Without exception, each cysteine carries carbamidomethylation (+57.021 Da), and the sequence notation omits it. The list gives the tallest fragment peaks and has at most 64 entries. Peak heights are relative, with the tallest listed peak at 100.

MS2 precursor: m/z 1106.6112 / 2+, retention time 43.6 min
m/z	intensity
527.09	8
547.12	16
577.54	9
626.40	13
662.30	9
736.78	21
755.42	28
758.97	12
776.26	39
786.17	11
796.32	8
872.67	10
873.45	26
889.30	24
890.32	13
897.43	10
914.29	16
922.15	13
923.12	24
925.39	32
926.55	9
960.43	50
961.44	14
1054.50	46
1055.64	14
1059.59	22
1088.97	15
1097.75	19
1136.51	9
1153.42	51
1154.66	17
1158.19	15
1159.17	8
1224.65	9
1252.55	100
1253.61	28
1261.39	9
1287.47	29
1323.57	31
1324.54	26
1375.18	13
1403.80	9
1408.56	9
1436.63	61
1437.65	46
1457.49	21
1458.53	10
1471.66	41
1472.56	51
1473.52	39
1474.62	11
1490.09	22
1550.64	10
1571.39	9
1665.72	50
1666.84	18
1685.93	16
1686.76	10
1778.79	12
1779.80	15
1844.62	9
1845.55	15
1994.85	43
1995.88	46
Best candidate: RIQEVEGIEVVAINDLTDAK
Chance of being right: 0.90
Modifications: none; Mass error: +15.0 ppm; Bond coverage: 11 of 19; Source protein: Glyceraldehyde-3-phosphate dehydrogenase (C8U37_105161, A0A2T5IN64); Location: 20-39; Species: Trichococcus patagoniensis; Stretches of unproven order: R1-E4, V5-I8, T17-D18, A19-K20
Peak annotations: 547.12 -> y5; 662.30 -> y6; 776.26 -> y7; 889.30 -> y8; 960.43 -> y9; 1287.47 -> y12; 527.09 -> b4; 925.39 -> b8; 1054.50 -> b9; 1153.42 -> b10; 1252.55 -> b11; 1323.57 -> b12; 1436.63 -> b13; 1550.64 -> b14; 1665.72 -> b15; 1778.79 -> b16; 1994.85 -> b18; 1136.51 -> b10-NH3; 897.43 -> a8; 1097.75 -> precursor-H2O++; 890.32 -> y8 isotope; 926.55 -> b8 isotope; 961.44 -> y9 isotope; 1055.64 -> b9 isotope; 1253.61 -> b11 isotope; 1324.54 -> b12 isotope; 1437.65 -> b13 isotope; 1666.84 -> b15 isotope; 1779.80 -> b16 isotope; 1995.88 -> b18 isotope

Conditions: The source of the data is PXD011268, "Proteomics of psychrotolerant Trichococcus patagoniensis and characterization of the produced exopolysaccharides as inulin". The sample was prepared from Trichococcus patagoniensis. Sample conditions: strain: DSM 18806T; material: cells; treatment: growth at 30 °C; extract: French press lysate, in-gel tryptic digest; fraction: gel slice b. Enzymatic digestion was performed using trypsin. Instrument = LTQ Orbitrap; fragmentation = CID. The fragment scans are low resolution (about ±0.5 m/z).